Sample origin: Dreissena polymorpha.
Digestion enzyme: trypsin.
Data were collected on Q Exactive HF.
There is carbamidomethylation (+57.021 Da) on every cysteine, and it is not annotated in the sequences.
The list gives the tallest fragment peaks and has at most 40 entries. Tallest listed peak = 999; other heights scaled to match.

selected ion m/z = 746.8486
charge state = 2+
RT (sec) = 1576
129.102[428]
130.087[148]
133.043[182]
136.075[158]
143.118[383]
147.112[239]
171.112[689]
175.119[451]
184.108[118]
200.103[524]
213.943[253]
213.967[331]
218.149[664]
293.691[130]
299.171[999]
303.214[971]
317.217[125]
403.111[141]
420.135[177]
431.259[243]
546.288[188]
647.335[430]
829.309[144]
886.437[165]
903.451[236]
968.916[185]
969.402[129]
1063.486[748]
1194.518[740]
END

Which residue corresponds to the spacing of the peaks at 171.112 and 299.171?
Gap 128.059: glutamine (Q), residue mass 128.059.

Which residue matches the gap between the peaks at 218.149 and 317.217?
With a residue mass of 99.068, valine (V) matches the gap of 99.068.

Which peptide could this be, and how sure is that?
1. VAQMCQQTDNVAK, probability 0.99

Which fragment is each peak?
y1 147.112, y2 218.149, y3 317.217, y4 431.259, y5 546.288, y6 647.335, y8 903.451, y9 1063.486, y10 1194.518, b2 171.112, b3 299.171, y1-H2O 129.102, y1-NH3 130.087, a2 143.118, internal AQ 200.103, internal QMC 420.135, immonium C(cam) 133.043

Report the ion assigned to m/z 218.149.
The ion observed at m/z 218.149 is y2. It represents the last 2 residues (AK), charge 1+.